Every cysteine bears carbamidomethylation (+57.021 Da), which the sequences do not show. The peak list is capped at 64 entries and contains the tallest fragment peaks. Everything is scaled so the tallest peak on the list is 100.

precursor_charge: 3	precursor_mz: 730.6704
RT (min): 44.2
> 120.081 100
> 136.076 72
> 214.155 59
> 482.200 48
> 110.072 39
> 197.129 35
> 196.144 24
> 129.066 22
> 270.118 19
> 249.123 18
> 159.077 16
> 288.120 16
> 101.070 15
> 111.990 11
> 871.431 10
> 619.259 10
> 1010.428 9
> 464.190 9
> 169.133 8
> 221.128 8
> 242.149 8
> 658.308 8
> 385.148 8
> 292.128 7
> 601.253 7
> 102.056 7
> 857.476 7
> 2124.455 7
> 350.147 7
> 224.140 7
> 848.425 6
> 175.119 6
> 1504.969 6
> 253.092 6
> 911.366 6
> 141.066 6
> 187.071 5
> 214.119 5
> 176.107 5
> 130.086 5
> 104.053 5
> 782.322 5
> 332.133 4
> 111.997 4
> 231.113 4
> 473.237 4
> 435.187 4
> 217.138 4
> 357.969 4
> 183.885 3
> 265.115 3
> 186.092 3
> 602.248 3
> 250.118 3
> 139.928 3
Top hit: QIFTGEVNYQVEYHPDHN - strong, 90%
Modifications: none
Molecular formula: C98H136N26O32
Mass error: +3.6 ppm
Explained intensity: 74%
Bonds covered: 8 of 17
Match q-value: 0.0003
Source protein: DNA-directed RNA polymerase subunit omega (TPE_0028, S6A2C0)
Observed mass: 2188.989 Da
Explained peaks: 101.070 a1; 102.056 immonium E; 110.072 immonium H; 120.081 immonium F; 136.076 immonium Y; 141.066 int TG-H2O; 159.077 int TG; 187.071 int GE; 214.119 int VN; 214.155 a2; 221.128 int FT-CO; 224.140 b2-H2O; 231.113 int FT-H2O; 242.149 b2; 249.123 int FT; 253.092 y2-NH3; 270.118 y2; 288.120 int TGE; 292.128 int YQ; 350.147 int HPD; 385.148 y3; 435.187 int FTGE; 464.190 y4-H2O; 473.237 b4-NH3; 482.200 y4; 601.253 y5-H2O; 619.259 y5; 782.322 y6; 871.431 b8-H2O; 911.366 y7; 1010.428 y8

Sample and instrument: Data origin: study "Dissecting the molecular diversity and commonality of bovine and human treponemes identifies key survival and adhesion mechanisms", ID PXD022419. Conditions of this sample: organism: Treponema pedis; material: cell pellet. Digested with trypsin. MS/MS acquired on Q Exactive.